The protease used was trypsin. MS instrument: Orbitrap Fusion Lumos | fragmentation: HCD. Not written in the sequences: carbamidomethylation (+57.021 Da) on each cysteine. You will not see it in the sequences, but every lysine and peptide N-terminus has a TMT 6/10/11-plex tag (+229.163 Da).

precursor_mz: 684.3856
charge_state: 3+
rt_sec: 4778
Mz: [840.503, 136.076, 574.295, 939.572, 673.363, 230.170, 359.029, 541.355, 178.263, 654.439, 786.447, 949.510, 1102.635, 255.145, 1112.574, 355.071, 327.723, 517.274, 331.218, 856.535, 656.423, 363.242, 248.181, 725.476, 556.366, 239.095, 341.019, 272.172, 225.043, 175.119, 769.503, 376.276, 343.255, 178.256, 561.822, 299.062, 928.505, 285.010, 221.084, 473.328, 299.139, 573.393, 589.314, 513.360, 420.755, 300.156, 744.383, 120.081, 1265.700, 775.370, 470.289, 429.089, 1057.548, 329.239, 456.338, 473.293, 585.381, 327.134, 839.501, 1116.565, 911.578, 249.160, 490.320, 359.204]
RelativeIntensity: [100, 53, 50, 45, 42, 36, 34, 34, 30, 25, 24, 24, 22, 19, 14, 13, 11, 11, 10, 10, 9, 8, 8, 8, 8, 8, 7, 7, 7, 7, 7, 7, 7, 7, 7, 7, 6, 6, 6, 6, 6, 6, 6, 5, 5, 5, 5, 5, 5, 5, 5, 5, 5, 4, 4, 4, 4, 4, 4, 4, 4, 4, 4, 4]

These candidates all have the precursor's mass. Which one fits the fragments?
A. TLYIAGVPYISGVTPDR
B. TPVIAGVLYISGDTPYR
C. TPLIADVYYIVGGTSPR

C; TPLIADVYYIVGGTSPR.

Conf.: 0.99
Annotated peaks: 175.119 y1, 272.172 y2, 359.204 y3, 517.274 y5, 574.295 y6, 673.363 y7, 786.447 y8, 949.510 y9, 1112.574 y10, 331.218 b1, 541.355 b3, 654.439 b4, 725.476 b5, 840.503 b6, 939.572 b7, 1102.635 b8, 1265.700 b9, 255.145 y2-NH3, 513.360 a3, 911.578 a7, 299.139 int. YY-CO, 300.156 int. IAD, 327.134 int. YY, 136.076 Imm-Y, 230.170 cleaved tag